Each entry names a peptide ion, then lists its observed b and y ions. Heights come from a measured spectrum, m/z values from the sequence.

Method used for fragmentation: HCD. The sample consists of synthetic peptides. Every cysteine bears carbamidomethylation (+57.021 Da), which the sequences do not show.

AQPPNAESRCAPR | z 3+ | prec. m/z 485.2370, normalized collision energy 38
172.11;16 y3++
175.12;49 y1
200.10;156 b2
272.17;45 y2
343.21;24 y3
373.69;112 y6++
438.21;12 y7++
473.73;57 y8++
503.24;48 y4
530.75;160 y9++
579.28;858 y10++
579.29;858 b6
627.80;1000 y11++
746.37;28 y6
946.45;3 y8
1060.50;10 y9
1157.55;11 y10

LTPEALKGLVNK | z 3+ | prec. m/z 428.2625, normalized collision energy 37
147.11;534 y1
215.14;617 b2
261.16;1000 y2
329.72;65 y6++
360.22;416 y3
386.26;57 y7++
421.78;102 y8++
473.31;128 y4
486.30;129 y9++
530.33;922 y5
534.82;271 y10++
658.42;541 y6
771.51;229 y7
810.47;14 b8
842.55;384 y8
971.59;246 y9

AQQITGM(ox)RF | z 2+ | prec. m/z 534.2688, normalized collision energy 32
166.09;39 y1
200.10;758 b2
314.15;100 y5++
322.19;55 y2
328.16;486 b3
370.69;12 y6++
434.72;15 y7++
441.25;48 b4
469.22;32 y3
498.75;12 y8++
526.24;381 y4
542.29;15 b5
627.29;1000 y5
740.38;559 y6
868.43;774 y7
902.45;4 b8

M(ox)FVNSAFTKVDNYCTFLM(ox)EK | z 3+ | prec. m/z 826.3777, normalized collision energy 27
147.11;128 y1
295.11;848 b2
394.18;1000 b3
423.19;172 y3
508.22;84 b4
536.27;163 y4
595.25;105 b5
683.34;168 y5
784.39;243 y6
832.89;128 y13++
906.42;267 y14++
941.94;188 y15++
944.42;317 y7
985.46;411 y16++
1042.48;848 y17++
1092.01;574 y18++
1165.55;150 y19++
1336.55;219 y10
1435.62;115 y11

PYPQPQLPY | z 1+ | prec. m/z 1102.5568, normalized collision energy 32
182.08;12 y1
261.12;636 b2
279.13;729 y2
358.18;195 b3
392.22;654 y3
486.23;916 b4
583.29;131 b5
617.33;1000 y5
711.35;257 b6
745.39;22 y6
824.43;370 b7
842.44;197 y7
921.48;22 b8
1005.50;70 y8

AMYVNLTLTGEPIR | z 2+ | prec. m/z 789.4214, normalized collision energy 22
175.12;67 y1
203.08;141 b2
288.20;7 y2
366.15;491 b3
385.26;466 y3
465.22;234 b4
514.30;169 y4
557.32;15 y10++
571.32;537 y5
579.26;110 b5
606.85;45 y11++
672.37;618 y6
688.38;269 y12++
692.34;330 b6
753.90;18 y13++
785.45;428 y7
793.39;125 b7
886.50;1000 y8
906.48;99 b8
999.58;278 y9
1007.52;122 b9
1064.54;26 b10
1113.63;740 y10
1193.59;124 b11
1212.69;241 y11
1375.76;111 y12
1403.72;15 b13

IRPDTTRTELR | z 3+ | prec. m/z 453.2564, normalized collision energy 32
175.12;323 y1
259.65;21 y4++
270.19;186 b2
288.20;569 y2
337.70;20 y5++
388.22;37 y6++
417.25;94 y3
420.74;64 b7++
438.75;966 y7++
471.26;29 b8++
482.27;509 b4
496.26;70 y8++
518.29;206 y4
535.78;584 b9++
544.79;1000 y9++
583.32;86 b5
592.33;106 b10++
622.84;11 y10++
684.37;28 b6

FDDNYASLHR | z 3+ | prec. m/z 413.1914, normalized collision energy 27
156.59;18 y2++
175.12;206 y1
213.13;23 y3++
256.65;88 y4++
263.10;137 b2
292.17;49 y5++
312.18;258 y2
373.70;83 y6++
378.13;41 b3
425.26;209 y3
430.72;87 y7++
488.24;137 y8++
492.17;128 b4
512.29;1000 y4
545.75;247 y9++
583.33;706 y5
655.24;101 b5
726.27;9 b6
746.39;228 y6
860.44;43 y7
975.46;5 y8